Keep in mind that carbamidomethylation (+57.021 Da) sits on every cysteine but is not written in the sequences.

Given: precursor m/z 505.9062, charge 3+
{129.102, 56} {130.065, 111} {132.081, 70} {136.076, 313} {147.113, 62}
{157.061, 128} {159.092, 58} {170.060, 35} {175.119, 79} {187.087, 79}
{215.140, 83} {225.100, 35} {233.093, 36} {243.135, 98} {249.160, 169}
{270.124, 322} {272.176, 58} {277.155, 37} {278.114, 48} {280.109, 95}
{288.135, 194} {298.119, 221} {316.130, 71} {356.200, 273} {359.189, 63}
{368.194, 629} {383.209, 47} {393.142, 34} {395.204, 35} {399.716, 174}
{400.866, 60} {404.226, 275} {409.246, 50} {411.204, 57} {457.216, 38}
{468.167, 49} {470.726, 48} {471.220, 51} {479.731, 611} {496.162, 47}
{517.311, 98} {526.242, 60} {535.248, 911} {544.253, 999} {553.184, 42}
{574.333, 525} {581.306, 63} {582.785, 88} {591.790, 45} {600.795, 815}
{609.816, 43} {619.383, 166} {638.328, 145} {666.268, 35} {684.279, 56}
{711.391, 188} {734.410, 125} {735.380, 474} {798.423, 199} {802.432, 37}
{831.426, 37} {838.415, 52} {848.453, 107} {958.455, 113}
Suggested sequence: EWIECSHGIGATR
Match confidence: confident
PTMs: only the fixed ones | Theoretical neutral mass: 1514.6936 Da | Error: +2.1 ppm | Bond coverage: 9 of 12 | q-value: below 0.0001 | From protein: NADH dehydrogenase [ubiquinone] iron-sulfur protein 5 (Ndufs5, A0A3L7I7X9) | Precursor neutral mass: 1514.697 Da | Stretches of unproven order: E1-W2, G10-T12
Peak annotations: 159.09 = Imm-W | 175.12 = y1 | 215.14 = internal IE-CO | 225.10 = internal SH | 243.14 = internal IE | 288.14 = a2 | 298.12 = b2-H2O | 316.13 = b2 | 356.20 = y7^2+ | 395.20 = internal SHGI | 399.72 = y8^2+ | 400.87 = y11^3+ | 404.23 = y4 | 411.20 = b3-H2O | 470.73 = y9-H2O^2+ | 471.22 = y9-NH3^2+ | 479.73 = y9^2+ | 517.31 = y5 | 535.25 = y10-H2O^2+ | 544.25 = y10^2+ | 574.33 = y6 | 591.79 = y11-H2O^2+ | 600.80 = y11^2+ | 711.39 = y7 | 798.42 = y8 | 958.46 = y9
Another precursor seems to contribute: YNDPIYVK [z=2] - 147.11 = y1 | 278.11 = b2 | 393.14 = b3 | 409.25 = y3 | 619.38 = y5 | 734.41 = y6 | 848.45 = y7

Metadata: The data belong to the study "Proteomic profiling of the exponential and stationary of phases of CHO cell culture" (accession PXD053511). The biological material was derived from Cricetulus griseus. Sample conditions: strain: CHO-K1GS (non-antibody producing); material: cell pellet; medium: CD FortiCHO with 4 mM L-glutamine; treatment: cycloheximide before harvest; dose: 100 µg/ml for 5 min; time: 96 h (exponential phase). enzyme=trypsin. These are HCD spectra acquired on Orbitrap Eclipse.